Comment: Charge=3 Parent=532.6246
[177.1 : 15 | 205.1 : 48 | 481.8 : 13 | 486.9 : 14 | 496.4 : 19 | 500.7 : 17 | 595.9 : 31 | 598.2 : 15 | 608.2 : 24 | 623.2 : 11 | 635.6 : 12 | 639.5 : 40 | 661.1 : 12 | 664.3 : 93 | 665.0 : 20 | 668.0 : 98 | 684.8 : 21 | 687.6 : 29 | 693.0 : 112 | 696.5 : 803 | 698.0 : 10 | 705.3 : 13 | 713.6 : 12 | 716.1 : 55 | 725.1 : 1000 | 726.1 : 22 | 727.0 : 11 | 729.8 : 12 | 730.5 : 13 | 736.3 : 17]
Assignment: FGGGSVELLKQM(ox)VSK
Match confidence: 0.99
Molecular formula: C70H118N18O22S | Monoisotopic mass: 1594.8389 Da | Explained intensity: 78% | Backbone bonds with an ion: 6 of 14 | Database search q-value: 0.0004 | Source protein: Trifunctional enzyme subunit alpha, mitochondrial (Hadha, Q8BMS1) | Location: 611-625 | Neutral mass: 1594.852 Da
Fragment matches: 608.2 y5+ | 595.9 y10++ | 639.5 y11++ | 668.0 y12++ | 696.5 y13++ | 725.1 y14++ | 205.1 b2+

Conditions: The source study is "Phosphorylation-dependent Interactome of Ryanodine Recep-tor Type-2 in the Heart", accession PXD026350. The sample material stems from Mus musculus. Sample conditions: material: heart ventricle lysate. Digestion: trypsin. Which instrument and fragmentation? LTQ Orbitrap Discovery and CID. The fragment scans are low resolution (about ±0.5 m/z).